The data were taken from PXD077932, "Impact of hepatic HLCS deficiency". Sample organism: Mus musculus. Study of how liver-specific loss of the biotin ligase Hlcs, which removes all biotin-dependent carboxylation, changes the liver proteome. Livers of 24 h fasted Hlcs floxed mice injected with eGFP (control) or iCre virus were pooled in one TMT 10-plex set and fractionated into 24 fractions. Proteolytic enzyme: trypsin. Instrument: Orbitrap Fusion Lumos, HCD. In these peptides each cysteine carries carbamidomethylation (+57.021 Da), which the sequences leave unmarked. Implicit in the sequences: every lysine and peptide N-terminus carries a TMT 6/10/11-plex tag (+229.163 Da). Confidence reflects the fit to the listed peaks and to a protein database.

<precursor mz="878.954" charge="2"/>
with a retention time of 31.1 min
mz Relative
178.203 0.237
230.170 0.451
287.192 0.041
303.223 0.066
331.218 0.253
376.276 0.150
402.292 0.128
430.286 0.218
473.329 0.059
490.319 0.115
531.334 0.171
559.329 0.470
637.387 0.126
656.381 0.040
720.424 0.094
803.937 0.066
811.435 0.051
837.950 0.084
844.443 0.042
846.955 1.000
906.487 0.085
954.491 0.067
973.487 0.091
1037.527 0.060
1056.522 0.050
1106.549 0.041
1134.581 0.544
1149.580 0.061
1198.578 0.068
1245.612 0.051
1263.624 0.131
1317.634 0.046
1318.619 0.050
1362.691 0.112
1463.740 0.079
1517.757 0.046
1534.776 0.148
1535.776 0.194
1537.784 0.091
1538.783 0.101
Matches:
1. TVEPMGEM(+15.99)FNK (95%)
Formula: C71[13C]8H127N15[15N]2O23S2
Calculated monoisotopic mass: 1755.8941 Da
Bond coverage: 9 of 10
Protein: Apolipoprotein A-IV (Apoa4, P06728)
Observed mass: 1755.893 Da
Order taken from the database: M5-G6
Assigned peaks: 846.955 [prec-64^2] | 1134.581 [y8-64] | 559.329 [b3] | 230.170 [cleaved tag] | 331.218 [b1] | 430.286 [b2] | 531.334 [a3] | 376.276 [y1] | 1263.624 [y9-64] | 402.292 [a2] | 637.387 [y3] | 490.319 [y2] | 1362.691 [y10-64] | 720.424 [y4-64] | 973.487 [b7] | 906.487 [y6-64] | 1198.578 [y8] | 303.223 [a1] | 1037.527 [y7-64] | 1056.522 [b8-64] | 1317.634 [b10-64] | 844.443 [b6] | 656.381 [b4]